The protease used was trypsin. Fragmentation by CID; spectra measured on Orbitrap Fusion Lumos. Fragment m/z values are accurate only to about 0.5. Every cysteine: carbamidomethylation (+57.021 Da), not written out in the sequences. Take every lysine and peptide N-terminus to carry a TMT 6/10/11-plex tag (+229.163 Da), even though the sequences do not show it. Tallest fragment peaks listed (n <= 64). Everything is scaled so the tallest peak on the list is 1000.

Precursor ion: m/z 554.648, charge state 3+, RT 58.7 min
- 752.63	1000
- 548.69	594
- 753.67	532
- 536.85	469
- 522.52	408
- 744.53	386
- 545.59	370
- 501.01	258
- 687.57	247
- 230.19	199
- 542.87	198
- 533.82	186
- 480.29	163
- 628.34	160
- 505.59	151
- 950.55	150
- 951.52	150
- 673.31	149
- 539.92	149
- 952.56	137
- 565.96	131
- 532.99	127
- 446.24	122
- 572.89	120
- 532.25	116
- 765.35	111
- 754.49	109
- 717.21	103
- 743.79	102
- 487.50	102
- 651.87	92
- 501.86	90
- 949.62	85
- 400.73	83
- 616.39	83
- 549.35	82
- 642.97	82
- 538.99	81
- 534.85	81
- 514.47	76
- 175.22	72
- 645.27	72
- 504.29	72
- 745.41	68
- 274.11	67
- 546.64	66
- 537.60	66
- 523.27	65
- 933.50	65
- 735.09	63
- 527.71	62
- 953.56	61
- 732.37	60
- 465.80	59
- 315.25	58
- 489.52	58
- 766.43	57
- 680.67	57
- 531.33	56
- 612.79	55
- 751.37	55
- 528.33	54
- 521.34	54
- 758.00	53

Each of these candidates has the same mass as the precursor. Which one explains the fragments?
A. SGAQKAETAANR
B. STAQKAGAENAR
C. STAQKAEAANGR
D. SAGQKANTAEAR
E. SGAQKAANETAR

A, which is SGAQKAETAANR. The counts of b and y ions that match are 14 for A, 7 for B, 6 for C, 10 for D and 10 for E.

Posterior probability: 99%
Labelled peaks: {"175.22": "y(1)", "532.25": "y(5)", "732.37": "y(7)", "545.59": "y(8)²⁺", "673.31": "y(11)²⁺", "465.80": "b(5)²⁺", "565.96": "b(7)²⁺", "616.39": "b(8)²⁺", "651.87": "b(9)²⁺", "687.57": "b(10)²⁺", "744.53": "b(11)²⁺", "642.97": "b(9)-H2O²⁺", "548.69": "parent-H2O³⁺"}